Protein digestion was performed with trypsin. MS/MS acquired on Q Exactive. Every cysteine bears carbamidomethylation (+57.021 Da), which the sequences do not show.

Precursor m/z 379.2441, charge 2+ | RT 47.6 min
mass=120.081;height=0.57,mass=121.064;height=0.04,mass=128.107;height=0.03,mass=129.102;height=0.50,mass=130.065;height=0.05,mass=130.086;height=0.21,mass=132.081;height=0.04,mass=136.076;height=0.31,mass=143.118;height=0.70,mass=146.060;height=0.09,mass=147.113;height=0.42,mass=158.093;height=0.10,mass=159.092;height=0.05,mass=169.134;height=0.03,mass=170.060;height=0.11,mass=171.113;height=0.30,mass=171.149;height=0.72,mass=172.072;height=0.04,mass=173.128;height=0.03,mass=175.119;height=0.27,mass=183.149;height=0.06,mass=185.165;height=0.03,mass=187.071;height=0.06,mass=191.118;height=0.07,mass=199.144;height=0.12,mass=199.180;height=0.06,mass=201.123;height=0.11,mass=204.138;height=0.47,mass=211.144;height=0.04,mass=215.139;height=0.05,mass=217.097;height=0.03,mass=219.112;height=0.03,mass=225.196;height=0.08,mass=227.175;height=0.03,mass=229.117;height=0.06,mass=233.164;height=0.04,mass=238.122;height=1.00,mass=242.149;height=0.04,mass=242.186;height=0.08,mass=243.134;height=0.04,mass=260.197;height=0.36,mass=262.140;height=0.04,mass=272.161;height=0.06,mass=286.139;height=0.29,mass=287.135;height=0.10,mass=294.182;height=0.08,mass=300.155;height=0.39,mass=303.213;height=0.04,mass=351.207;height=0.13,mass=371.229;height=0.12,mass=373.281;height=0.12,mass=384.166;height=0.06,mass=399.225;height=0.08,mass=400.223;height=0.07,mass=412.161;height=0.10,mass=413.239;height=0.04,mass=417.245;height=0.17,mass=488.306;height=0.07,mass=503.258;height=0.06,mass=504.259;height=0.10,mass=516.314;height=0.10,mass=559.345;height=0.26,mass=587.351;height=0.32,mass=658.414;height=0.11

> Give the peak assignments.
129.102  y1-H2O
130.086  y1-NH3
147.113  y1
171.149  a2
199.144  b2
242.186  a3
260.197  y2
286.139  internal VAD
300.155  internal ADI
373.281  y3
399.225  internal VADI
413.239  internal ADIL
488.306  y4
559.345  y5
658.414  y6

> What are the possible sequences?
VVADILK (confidence 99%)

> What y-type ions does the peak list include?
y1, y2, y3, y4, y5 and y6.

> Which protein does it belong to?
Trypsin domain/PDZ domain protein (htrA-1, Q73L99), residues 298 to 304.